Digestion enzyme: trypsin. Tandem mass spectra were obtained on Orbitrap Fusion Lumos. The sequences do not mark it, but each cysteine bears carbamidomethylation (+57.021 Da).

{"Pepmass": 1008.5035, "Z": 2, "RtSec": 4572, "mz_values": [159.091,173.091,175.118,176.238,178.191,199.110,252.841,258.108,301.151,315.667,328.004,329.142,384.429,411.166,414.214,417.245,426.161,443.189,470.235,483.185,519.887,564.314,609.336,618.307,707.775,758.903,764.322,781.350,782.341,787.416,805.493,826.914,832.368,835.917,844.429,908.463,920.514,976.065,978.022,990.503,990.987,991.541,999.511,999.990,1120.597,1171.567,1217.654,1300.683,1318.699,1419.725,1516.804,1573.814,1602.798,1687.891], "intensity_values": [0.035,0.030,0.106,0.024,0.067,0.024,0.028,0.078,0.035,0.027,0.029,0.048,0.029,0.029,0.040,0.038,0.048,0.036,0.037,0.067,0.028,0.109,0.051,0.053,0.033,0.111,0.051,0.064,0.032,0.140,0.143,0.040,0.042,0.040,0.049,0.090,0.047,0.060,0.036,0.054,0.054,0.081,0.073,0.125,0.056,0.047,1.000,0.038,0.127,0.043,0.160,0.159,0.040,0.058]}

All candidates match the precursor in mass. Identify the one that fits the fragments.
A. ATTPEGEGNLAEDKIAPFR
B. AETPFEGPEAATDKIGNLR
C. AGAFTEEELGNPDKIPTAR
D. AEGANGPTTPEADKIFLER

D; AEGANGPTTPEADKIFLER. Ion types: b and y; matched: 4 for A, 2 for B, 1 for C and 21 for D.

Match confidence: high, 99%
Matched peaks:
m/z 175.118: y1
m/z 417.245: y3
m/z 564.314: y4
m/z 805.493: y6
m/z 920.514: y7
m/z 991.541: y8
m/z 1120.597: y9
m/z 1217.654: y10
m/z 609.336: y10^2+
m/z 1318.699: y11
m/z 1419.725: y12
m/z 1516.804: y13
m/z 758.903: y13^2+
m/z 1573.814: y14
m/z 787.416: y14^2+
m/z 1687.891: y15
m/z 844.429: y15^2+
m/z 908.463: y17^2+
m/z 258.108: b3
m/z 329.142: b4
m/z 443.189: b5
m/z 1300.683: y11-H2O
m/z 835.917: y15-NH3^2+
m/z 426.161: b5-NH3
m/z 483.185: b6-NH3
m/z 781.350: b9-H2O
m/z 782.341: b9-NH3
m/z 173.091: a2
m/z 301.151: a4
m/z 999.511: precursor-H2O^2+
m/z 999.990: precursor-NH3^2+